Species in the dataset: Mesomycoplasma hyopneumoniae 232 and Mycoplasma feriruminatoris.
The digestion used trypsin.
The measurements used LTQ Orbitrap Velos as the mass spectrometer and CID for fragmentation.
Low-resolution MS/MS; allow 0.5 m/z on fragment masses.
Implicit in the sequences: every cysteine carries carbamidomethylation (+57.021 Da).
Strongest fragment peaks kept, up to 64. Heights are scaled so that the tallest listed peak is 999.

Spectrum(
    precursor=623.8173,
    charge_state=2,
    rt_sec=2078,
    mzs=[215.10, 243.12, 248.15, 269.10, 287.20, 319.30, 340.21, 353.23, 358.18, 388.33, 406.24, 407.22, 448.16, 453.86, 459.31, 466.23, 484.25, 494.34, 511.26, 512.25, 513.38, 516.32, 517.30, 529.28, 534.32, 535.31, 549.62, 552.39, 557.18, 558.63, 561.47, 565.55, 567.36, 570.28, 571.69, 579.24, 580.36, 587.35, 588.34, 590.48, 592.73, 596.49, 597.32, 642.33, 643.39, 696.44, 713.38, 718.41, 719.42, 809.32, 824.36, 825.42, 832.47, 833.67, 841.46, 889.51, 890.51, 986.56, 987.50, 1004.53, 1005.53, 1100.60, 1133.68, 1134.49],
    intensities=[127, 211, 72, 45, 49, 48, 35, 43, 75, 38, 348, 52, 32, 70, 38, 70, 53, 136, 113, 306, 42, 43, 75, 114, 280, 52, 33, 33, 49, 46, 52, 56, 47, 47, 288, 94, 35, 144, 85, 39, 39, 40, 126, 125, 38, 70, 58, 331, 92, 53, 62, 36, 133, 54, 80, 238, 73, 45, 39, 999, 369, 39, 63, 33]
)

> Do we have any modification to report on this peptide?
No, none to report.

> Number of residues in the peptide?
Length: 12 residues.

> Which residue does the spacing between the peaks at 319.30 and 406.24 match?
The gap is 86.94, which matches serine (S), residue mass 87.03.

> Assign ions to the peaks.
y(2) +TK at 248.15, y(3) +A at 319.30, y(4) +S at 406.24, y(5) +Q at 534.32, y(7) +IA at 718.41, y(8) +N at 832.47, y(9) +G at 889.51, y(10) +D at 1004.53, y(11) +E at 1133.68, y(11)²⁺ at 567.36, b(2) +LE at 243.12, b(3) +D at 358.18, b(5) +GN at 529.28, b(6) +I at 642.33, b(7) +A at 713.38, b(8) +Q at 841.46, b(11) +SAT at 1100.60, y(4)-H2O at 388.33, y(5)-H2O at 516.32, y(5)-NH3 at 517.30, y(6)-H2O at 587.35, y(10)-H2O at 986.56, b(3)-H2O at 340.21, b(5)-H2O at 511.26, b(5)-NH3 at 512.25, b(7)-NH3 at 696.44, b(8)-NH3 at 824.36, a(2) at 215.10, y(4)+i at 407.22, b(5)-NH3+i at 513.38, y(5)+i at 535.31, b(6)+i at 643.39, y(7)+i at 719.42, b(8)-NH3+i at 825.42, y(8)+i at 833.67, y(9)+i at 890.51, y(10)+i at 1005.53, y(11)+i at 1134.49

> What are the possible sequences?
LEDGNIAQSATK
Conf.: 99%
Not ruled out: -

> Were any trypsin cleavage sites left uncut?
The peptide contains none.

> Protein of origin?
Uncharacterized protein (mhp493, Q600G2, Mesomycoplasma hyopneumoniae), residues 136 to 147.

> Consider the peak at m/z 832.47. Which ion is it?
The peak at m/z 832.47 comes from y(8), that is, the last 8 residues (NIAQSATK), charge 1+.